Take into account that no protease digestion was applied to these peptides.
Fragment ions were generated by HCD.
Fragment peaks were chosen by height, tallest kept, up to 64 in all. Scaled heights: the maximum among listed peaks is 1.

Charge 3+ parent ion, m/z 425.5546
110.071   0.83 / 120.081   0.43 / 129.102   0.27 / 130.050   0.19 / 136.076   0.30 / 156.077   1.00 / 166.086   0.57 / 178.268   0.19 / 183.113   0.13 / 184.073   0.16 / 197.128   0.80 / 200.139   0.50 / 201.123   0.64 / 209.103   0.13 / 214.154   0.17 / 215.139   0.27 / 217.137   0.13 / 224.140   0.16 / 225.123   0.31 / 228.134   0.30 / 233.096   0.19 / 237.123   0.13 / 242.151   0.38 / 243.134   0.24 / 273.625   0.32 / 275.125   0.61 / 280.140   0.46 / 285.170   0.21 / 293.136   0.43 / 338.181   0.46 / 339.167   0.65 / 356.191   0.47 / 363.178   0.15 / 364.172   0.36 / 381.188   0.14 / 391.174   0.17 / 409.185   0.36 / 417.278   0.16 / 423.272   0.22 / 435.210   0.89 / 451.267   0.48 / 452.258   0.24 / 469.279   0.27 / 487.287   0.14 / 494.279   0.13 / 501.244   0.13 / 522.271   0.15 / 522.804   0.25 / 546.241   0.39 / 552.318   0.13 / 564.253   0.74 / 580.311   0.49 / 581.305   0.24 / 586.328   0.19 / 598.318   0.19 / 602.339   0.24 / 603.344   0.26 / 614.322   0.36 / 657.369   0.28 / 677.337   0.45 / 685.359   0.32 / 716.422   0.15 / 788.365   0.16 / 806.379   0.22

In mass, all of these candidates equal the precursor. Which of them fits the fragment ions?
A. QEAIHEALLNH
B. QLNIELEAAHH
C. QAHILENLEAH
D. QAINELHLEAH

Chosen: B (QLNIELEAAHH). b and y ions that find a matching peak: 1 for A, 11 for B, 1 for C and 1 for D.

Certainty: high
What each peak is:
110.071 Imm-H
156.077 y1
200.139 internal LN-CO
209.103 internal AH
214.154 a2
215.139 internal IE-CO
224.140 b2-H2O
225.123 b2-NH3
228.134 internal LN
242.151 b2
243.134 internal IE
273.625 y5-H2O 2+
275.125 y2-H2O
280.140 internal AAH
293.136 y2
338.181 b3-H2O
356.191 b3
364.172 y3
409.185 internal EAAH
435.210 y4
451.267 b4-H2O
469.279 b4
546.241 y5-H2O
564.253 y5
580.311 b5-H2O
598.318 b5
677.337 y6
788.365 y7-H2O
806.379 y7